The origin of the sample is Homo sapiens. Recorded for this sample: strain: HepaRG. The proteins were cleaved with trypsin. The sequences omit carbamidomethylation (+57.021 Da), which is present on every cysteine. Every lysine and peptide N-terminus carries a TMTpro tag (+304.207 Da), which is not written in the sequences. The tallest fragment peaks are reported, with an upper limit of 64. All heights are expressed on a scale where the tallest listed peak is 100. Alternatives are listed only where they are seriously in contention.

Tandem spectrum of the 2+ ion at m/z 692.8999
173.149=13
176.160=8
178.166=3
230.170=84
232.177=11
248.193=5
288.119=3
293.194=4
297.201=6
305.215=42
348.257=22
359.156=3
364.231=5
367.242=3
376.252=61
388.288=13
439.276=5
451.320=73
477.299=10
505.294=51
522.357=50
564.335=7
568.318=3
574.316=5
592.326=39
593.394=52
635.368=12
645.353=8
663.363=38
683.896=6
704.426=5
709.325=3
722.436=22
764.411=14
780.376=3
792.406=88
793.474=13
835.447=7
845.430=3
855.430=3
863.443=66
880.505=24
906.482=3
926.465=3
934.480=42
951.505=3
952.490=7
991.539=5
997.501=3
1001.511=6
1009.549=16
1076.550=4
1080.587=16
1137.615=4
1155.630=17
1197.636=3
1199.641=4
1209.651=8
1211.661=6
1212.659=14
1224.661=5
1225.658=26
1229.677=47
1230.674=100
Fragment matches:
mz,ion
451.320,y1
522.357,y2
593.394,y3
722.436,y4
793.474,y5
880.505,y6
1009.549,y7
376.252,b1
505.294,b2
592.326,b3
663.363,b4
792.406,b5
863.443,b6
934.480,b7
704.426,y4-18
991.539,y7-18
574.316,b3-18
645.353,b4-18
845.430,b6-18
348.257,a1
477.299,a2
564.335,a3
635.368,a4
764.411,a5
835.447,a6
906.482,a7
683.896,p-18^2+
288.119,internal ESA
359.156,internal SAEA
305.215,cleaved tag
Match: AESAEAAK
Estimated confidence: 99%
Mods: only the fixed ones | Formula: C47[13C]14H103N11[15N]4O20 | Theoretical neutral mass: 1383.7855 Da | Share of listed intensity explained: 64% | Backbone bonds with an ion: 7 of 7 | Neutral mass: 1383.785 Da | Order not shown by the fragments: none